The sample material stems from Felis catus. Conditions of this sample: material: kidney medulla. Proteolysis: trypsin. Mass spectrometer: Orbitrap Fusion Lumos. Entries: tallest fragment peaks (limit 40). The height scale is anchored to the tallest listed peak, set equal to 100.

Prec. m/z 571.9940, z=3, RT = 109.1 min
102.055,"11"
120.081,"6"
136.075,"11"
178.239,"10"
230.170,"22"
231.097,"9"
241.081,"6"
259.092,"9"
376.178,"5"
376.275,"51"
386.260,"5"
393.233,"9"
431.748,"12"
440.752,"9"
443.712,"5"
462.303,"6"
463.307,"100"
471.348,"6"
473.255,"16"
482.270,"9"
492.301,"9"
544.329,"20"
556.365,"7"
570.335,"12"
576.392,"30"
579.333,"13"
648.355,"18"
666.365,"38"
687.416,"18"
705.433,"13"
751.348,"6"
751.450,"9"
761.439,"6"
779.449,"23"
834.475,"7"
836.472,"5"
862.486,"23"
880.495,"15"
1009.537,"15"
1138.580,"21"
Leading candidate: [+229.1629]-YVSSLTEEISK[+229.1629] - 0.99
Calculated mass: 1712.9602 Da; Share of listed intensity explained: 78%; Cleavages seen: 10 of 10; Protein's organism: Felis catus; Observed mass: 1712.960 Da; Residues whose order the peaks leave open: none
Marked peaks: {"imm(E)": 102.06, "imm(Y)": 136.08, "cleaved tag": 230.17, "internal TE": 231.10, "internal EE-18": 241.08, "internal EE": 259.09, "y1": 376.28, "b1": 393.23, "y2": 463.31, "b2": 492.30, "y3": 576.39, "b3": 579.33, "b4-18": 648.36, "b4": 666.37, "y4-18": 687.42, "y4": 705.43, "a5": 751.45, "b5-18": 761.44, "b5": 779.45, "y5": 834.48, "b6-18": 862.49, "b6": 880.50, "b7": 1009.54, "b8": 1138.58}